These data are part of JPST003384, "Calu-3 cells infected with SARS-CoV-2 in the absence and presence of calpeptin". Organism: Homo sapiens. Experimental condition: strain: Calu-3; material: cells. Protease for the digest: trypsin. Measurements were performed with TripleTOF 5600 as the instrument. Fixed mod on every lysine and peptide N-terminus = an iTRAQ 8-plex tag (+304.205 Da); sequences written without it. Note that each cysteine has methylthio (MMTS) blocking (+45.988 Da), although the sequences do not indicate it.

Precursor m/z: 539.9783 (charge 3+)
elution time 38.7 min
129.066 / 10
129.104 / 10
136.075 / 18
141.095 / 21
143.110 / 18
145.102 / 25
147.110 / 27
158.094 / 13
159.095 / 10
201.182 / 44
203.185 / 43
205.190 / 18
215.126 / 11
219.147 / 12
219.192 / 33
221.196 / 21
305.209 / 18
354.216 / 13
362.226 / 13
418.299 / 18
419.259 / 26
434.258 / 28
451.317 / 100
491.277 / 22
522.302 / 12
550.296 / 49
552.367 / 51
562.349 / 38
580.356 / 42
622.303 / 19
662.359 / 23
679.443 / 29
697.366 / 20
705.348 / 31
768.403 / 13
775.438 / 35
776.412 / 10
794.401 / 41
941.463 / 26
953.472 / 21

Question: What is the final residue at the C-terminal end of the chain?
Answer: The residue is lysine (K).

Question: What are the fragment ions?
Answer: y1 (451.317) | y2 (552.367) | b2 (419.259) | b3 (550.296) | b4 (697.366) | b5 (768.403) | a3 (522.302)

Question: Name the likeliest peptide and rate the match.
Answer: {"GGMFAGQLTK": "99%"}

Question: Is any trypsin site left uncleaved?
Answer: No site was missed.